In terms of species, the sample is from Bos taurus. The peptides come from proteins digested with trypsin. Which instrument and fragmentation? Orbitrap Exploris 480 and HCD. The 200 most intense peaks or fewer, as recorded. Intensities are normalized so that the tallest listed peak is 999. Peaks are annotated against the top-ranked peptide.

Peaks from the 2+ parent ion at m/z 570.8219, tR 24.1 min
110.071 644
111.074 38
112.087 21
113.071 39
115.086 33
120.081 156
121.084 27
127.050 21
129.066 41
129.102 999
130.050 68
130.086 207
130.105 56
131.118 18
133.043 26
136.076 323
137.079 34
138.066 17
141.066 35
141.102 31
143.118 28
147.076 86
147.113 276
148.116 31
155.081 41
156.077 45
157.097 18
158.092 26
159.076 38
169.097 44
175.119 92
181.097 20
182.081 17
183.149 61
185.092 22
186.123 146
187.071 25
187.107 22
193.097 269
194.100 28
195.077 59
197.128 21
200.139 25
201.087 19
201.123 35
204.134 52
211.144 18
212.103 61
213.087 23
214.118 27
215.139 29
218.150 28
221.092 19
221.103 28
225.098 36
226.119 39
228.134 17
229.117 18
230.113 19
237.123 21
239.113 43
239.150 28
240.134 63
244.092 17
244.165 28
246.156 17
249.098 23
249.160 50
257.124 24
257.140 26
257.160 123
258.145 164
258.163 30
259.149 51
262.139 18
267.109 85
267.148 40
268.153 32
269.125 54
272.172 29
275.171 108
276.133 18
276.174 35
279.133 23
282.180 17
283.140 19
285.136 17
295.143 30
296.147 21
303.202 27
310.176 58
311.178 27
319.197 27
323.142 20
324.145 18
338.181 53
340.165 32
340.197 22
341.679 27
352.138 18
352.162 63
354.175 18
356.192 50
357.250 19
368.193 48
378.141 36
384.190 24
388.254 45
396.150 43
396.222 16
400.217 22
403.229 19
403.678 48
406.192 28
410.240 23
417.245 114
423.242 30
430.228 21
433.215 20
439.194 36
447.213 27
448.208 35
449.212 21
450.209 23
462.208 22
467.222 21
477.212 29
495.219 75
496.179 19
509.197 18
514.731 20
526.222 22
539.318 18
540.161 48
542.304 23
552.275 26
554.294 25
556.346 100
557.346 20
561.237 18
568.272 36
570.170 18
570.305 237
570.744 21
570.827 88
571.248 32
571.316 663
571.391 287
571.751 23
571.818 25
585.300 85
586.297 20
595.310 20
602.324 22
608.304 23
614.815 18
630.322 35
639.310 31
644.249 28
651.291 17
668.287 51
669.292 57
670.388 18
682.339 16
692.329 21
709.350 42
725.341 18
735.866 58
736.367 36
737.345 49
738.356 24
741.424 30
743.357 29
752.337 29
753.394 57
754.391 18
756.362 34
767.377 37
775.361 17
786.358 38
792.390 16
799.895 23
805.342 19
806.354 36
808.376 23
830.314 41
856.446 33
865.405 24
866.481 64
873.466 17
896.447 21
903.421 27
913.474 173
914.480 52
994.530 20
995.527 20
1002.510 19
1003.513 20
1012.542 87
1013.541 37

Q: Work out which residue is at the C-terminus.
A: The residue is lysine (K).

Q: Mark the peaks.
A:
147.113: y1
275.171: y2
388.254: y3
556.346: y5
670.388: y6
741.424: y7
856.446: y8
913.474: y9
1012.542: y10
400.217: b4
585.300: b6
341.679: b7(2+)
753.394: b8
866.481: b9
994.530: b10
129.102: y1-18
130.086: y1-17
257.160: y2-18
258.145: y2-17
539.318: y5-17
896.447: y9-17
211.144: b2-17
568.272: b6-17
368.193: b8-18(2+)
244.092: int GDA
282.180: int PAL
283.140: int ANP
354.175: int ANPA
396.222: int NPAL
410.240: int PALQ
130.105: y1-18 iso1
148.116: y1 iso1
258.163: y2-18 iso1
259.149: y2-17 iso1
276.174: y2 iso1
557.346: y5 iso1
754.391: b8 iso1
914.480: y9 iso1
995.527: b10 iso1
1013.541: y10 iso1

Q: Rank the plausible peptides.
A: KVGDANPALQK - 99%

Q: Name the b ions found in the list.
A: b4, b6, b7, b8, b9 and b10.

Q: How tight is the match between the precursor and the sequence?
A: theoretical_mz=570.8222; error=-0.5 ppm.

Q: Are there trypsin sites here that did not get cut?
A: Number missed: 1, directly after K1.